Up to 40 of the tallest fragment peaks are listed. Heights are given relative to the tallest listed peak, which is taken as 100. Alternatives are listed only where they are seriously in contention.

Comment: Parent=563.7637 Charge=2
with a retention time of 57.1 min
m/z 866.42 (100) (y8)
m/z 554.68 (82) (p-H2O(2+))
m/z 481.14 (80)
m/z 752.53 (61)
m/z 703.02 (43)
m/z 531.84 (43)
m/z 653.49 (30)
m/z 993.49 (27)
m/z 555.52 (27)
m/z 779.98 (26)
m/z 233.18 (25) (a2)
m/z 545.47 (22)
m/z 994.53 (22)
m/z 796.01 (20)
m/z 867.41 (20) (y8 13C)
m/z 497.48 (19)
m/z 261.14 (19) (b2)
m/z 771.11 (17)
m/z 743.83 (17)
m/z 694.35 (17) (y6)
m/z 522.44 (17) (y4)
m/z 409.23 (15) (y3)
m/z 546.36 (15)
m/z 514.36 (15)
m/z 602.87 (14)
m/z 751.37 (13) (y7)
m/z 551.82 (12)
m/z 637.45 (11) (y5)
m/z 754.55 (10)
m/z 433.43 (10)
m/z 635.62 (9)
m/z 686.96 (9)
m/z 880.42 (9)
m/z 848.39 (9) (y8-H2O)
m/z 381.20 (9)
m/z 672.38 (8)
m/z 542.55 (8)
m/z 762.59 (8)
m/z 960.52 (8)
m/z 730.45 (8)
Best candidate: M[+15.9949]LDGGDLSRF
ID confidence: high, 99%
Mods: oxidation on M1
Share of listed intensity explained: 35%
Protein: Uromodulin (UMOD, P07911)
Species: Homo sapiens
Observed mass: 1125.513 Da

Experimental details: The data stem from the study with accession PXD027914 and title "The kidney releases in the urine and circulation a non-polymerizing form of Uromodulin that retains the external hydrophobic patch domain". The sample comes from Homo sapiens. The sample: method: Orbitrap Fusion Lumos, chymotrypsin digest, CID. Digest: chymotrypsin. Peptide fragmentation: CID. Fragment m/z values are accurate only to about 0.5.